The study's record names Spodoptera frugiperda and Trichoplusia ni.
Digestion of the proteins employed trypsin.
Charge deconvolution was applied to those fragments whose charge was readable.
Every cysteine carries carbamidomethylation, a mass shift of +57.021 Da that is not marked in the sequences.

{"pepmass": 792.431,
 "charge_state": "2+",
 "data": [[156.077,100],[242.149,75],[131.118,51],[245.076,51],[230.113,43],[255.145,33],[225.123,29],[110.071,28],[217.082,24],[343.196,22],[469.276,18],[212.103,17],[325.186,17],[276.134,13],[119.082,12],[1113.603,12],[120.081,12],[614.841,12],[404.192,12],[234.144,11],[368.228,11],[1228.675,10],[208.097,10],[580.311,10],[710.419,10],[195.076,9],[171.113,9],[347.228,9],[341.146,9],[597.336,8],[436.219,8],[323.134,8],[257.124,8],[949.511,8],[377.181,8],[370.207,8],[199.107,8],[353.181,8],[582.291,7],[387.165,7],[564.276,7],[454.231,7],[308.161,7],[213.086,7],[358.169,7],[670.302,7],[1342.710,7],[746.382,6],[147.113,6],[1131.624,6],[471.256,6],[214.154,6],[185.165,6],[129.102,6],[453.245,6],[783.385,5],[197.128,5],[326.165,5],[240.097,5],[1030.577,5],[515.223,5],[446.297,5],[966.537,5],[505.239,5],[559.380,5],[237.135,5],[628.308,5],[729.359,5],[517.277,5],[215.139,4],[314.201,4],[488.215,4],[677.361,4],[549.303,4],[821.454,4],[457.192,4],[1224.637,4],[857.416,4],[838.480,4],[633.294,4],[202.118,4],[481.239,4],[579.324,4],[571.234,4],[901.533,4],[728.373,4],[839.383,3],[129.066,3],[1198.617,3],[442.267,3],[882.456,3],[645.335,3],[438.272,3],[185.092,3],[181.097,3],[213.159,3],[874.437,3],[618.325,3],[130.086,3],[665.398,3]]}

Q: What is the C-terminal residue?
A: H (histidine).

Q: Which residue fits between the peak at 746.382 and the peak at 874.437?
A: Gap: 128.055 | Match: glutamine (Q) | Residue mass: 128.059

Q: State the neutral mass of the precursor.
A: Evaluating 2 × (m/z − 1.00728) gives 1582.847 Da.

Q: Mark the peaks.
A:
- immonium H, 110.071
- immonium F, 120.081
- y1, 156.077
- int LV-CO, 185.165
- int TL-H2O, 197.128
- int QT-CO, 202.118
- int QT-H2O, 212.103
- int LV, 213.159
- a2, 214.154
- int TL, 215.139
- b2-NH3, 225.123
- int QT, 230.113
- y2-H2O, 237.135
- b2, 242.149
- y2, 255.145
- int QQ, 257.124
- int QF, 276.134
- b3-H2O, 325.186
- b3, 343.196
- int QTQ, 358.169
- y3, 368.228
- int QQL, 370.207
- int TQF, 377.181
- int QFQ, 404.192
- int QTLV, 442.267
- b4-H2O, 453.245
- b4-NH3, 454.231
- y4, 469.276
- b4, 471.256
- int QTQF, 505.239
- int FQQL, 517.277
- y5-H2O, 579.324
- y5-NH3, 580.311
- y5, 597.336
- b5, 618.325
- y6, 710.419
- b6-H2O, 728.373
- b6-NH3, 729.359
- b6, 746.382
- y7-NH3, 821.454
- y7, 838.480
- b7-NH3, 857.416
- b7, 874.437
- y8-NH3, 949.511
- y8, 966.537
- y9, 1113.603
- b10-H2O, 1198.617
- y10-NH3, 1224.637
- y11, 1342.710

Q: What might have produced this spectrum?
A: LQTQFQQLQTLVH
Certainty: secure

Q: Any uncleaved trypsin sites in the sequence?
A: Zero.

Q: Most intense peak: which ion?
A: The m/z 156.077 peak is y1, meaning the last residue (H), charge 1+.

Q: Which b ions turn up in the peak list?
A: b2, b3, b4, b5, b6 and b7.